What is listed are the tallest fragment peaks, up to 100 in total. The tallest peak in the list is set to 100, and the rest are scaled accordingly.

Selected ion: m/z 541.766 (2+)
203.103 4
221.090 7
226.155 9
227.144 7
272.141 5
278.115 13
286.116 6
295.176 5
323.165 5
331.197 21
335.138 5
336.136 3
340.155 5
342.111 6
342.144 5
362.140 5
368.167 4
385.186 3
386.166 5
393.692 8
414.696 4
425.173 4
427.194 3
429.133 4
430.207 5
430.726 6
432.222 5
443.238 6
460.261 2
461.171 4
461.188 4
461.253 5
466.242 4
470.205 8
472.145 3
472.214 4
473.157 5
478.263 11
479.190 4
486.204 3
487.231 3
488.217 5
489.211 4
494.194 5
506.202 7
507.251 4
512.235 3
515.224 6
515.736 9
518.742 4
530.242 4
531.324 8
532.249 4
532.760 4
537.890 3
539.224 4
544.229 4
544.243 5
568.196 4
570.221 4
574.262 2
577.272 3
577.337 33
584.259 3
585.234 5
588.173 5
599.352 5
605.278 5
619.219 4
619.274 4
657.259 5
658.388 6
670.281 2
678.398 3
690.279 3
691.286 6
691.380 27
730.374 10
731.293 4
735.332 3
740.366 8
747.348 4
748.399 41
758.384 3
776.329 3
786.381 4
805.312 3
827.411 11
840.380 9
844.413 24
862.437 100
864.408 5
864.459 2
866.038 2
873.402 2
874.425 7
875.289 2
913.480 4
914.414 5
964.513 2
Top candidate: GYNGNVFSPK
How sure: 0.99
Modifications: none | Elemental formula: C49H71N13O15 | Theoretical neutral mass: 1081.5193 Da | Backbone bonds with an ion: 6 of 9 | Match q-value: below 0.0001 | Species: Flavobacterium johnsoniae | Neutral mass: 1081.517 Da
Annotation: 221.090 is b2 | 226.155 is y2-H2O | 286.116 is int(NGN) | 331.197 is y3 | 335.138 is b3 | 385.186 is int(NGNV) | 460.261 is y4-H2O | 478.263 is y4 | 506.202 is b5 | 532.760 is prec-H2O^2+ | 577.272 is a6 | 577.337 is y5 | 605.278 is b6 | 691.380 is y6 | 730.374 is y7-H2O | 748.399 is y7 | 862.437 is y8

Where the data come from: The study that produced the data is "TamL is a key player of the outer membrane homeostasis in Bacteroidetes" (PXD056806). Biological source: Flavobacterium johnsoniae. Recorded for this sample: medium: CYE medium. Digested with trypsin. Measured on timsTOF Pro.